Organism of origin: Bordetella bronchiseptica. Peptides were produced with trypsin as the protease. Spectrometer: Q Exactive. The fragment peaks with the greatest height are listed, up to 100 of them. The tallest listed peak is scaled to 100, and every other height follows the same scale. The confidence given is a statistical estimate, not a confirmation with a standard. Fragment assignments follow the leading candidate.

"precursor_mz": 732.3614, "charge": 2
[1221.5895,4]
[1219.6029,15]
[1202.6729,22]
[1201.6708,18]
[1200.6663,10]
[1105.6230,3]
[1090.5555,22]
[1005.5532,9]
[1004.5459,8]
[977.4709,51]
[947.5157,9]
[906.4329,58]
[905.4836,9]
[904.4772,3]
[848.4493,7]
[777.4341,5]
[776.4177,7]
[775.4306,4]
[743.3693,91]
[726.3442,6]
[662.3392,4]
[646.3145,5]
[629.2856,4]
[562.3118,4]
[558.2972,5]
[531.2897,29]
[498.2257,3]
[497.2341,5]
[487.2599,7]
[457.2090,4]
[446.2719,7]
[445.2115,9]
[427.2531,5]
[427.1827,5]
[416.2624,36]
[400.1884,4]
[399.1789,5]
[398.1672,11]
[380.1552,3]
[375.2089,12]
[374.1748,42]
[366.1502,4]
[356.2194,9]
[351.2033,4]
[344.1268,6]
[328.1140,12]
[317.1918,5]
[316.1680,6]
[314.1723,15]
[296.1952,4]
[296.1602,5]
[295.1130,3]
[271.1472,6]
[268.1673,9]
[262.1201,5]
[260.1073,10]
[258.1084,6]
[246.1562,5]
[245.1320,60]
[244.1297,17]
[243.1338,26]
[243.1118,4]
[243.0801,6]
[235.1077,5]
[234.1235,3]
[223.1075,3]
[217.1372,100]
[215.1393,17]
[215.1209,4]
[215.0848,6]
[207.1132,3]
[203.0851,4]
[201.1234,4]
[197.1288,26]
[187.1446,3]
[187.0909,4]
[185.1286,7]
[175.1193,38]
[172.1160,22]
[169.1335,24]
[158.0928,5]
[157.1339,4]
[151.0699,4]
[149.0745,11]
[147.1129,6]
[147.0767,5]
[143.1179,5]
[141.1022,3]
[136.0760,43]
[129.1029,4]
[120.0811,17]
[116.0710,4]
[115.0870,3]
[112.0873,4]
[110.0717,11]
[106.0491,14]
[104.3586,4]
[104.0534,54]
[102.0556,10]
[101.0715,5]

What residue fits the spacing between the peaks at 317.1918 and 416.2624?
The observed gap, 99.0706, agrees with the residue mass of valine (V), 99.0684.

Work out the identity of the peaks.
175.1193 is y1; 246.1562 is y2; 317.1918 is y3; 416.2624 is y4; 531.2897 is y5; 646.3145 is y6; 743.3693 is y7; 906.4329 is y8; 977.4709 is y9; 1090.5555 is y10; 1219.6029 is y11; 245.1320 is b2; 374.1748 is b3; 487.2599 is b4; 558.2972 is b5; 158.0928 is y1-17; 629.2856 is y6-17; 726.3442 is y7-17; 445.2115 is y8-17^2+; 217.1372 is a2; 157.1339 is int LA-28; 185.1286 is int LA; 207.1132 is int AY-28; 215.1393 is int LE-28; 235.1077 is int AY; 243.1338 is int LE; 296.1602 is int ELA-18; 314.1723 is int ELA; 328.1140 is int PDD; 356.2194 is int LEL; 427.1827 is int PDDV; 427.2531 is int LELA; 102.0556 is Imm-E; 104.0534 is Imm-M; 112.0873 is Imm-R-17; 136.0760 is Imm-Y

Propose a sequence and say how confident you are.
{"MLELAYPDDVAAR": "very high, 99%"}

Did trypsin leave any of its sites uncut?
No missed cleavages.

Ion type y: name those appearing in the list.
y1, y2, y3, y4, y5, y6, y7, y8, y9, y10 and y11.

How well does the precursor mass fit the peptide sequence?
Against the calculated m/z of 732.3636, the error is -3.0 ppm.